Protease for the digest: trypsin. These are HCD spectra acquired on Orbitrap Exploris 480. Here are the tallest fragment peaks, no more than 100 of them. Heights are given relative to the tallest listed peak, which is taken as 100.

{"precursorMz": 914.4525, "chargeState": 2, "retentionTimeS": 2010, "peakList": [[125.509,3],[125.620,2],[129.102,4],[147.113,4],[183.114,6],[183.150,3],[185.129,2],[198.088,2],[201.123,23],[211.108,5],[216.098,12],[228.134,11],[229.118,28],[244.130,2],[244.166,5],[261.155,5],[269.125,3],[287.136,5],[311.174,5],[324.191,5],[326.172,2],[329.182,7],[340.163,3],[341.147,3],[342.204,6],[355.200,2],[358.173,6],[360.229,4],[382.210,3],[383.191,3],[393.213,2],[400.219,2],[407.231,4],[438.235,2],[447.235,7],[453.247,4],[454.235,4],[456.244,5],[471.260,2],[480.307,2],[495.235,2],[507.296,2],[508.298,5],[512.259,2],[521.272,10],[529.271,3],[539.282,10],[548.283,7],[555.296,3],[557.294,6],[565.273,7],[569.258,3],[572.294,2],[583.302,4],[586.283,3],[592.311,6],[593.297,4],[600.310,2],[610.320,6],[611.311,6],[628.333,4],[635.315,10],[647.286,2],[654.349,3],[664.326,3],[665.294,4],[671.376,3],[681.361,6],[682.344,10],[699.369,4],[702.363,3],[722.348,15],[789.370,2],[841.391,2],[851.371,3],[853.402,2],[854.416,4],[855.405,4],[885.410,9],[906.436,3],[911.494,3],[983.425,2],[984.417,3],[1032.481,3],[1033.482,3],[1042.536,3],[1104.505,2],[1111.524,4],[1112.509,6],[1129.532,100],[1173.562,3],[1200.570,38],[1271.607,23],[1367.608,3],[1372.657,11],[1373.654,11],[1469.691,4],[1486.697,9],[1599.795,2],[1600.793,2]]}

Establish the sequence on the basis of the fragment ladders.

Precursor at m/z 914.4525 and 2+, hence neutral mass 1826.890 Da.

The y series is read from the C-terminus and starts from water plus a proton (19.018):
y1 147.113: +128.095 = K
y2 261.155: +114.042 = N
y3 447.235: +186.080 = W
y4 548.283: +101.048 = T
y5 635.315: +87.032 = S
y6 722.348: +87.033 = S
y7 885.410: +163.062 = Y
y8 1032.481: +147.071 = F
y9 1129.532: +97.051 = P
y10 1200.570: +71.038 = A
y11 1271.607: +71.037 = A
y12 1372.657: +101.050 = T
y13 1486.697: +114.040 = N
y14 1599.795: +113.098 = L/I
How far from the last y ion to MH+? 228.10 = a gap that fits D + L/I, or E + V, or M + P, or N + N (order open)

Stepping through the b ions from the N-terminus, beginning from a proton (1.007):
b2 229.118: +228.111 = a gap that fits D + L/I, or E + V, or M + P (order open)
b3 342.204: +113.086 = L/I
b4 456.244: +114.040 = N
b5 557.294: +101.050 = T
b6 628.333: +71.039 = A
b7 699.369: +71.036 = A

Partial sequence: [gap 228.111]LNTAAPFYSSTWNK. Any L could be I.

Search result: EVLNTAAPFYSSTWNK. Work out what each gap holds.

EV weighs 228.111, for the gap of 228.111.
Whole peptide: calculated 1826.884 Da, measured 1826.890.

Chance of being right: 99%
Assignments:
mz,ion
147.113,y1+
261.155,y2+
447.235,y3+
548.283,y4+
635.315,y5+
722.348,y6+
885.410,y7+
1032.481,y8+
1129.532,y9+
565.273,y9++
1200.570,y10+
1271.607,y11+
1372.657,y12+
1486.697,y13+
1599.795,y14+
229.118,b2+
342.204,b3+
456.244,b4+
557.294,b5+
628.333,b6+
699.369,b7+
129.102,y1-H2O+
244.130,y2-NH3+
1111.524,y9-H2O+
1112.509,y9-NH3+
211.108,b2-H2O+
324.191,b3-H2O+
438.235,b4-H2O+
539.282,b5-H2O+
610.320,b6-H2O+
681.361,b7-H2O+
682.344,b7-NH3+
201.123,a2+
671.376,a7+
198.088,internal NT-H2O
216.098,internal NT
228.134,internal LN
269.125,internal NTA-H2O
287.136,internal NTA
311.174,internal LNT-H2O
329.182,internal LNT
358.173,internal NTAA
400.219,internal LNTA
1033.482,y8+ 13C
1373.654,y12+ 13C
1600.793,y14+ 13C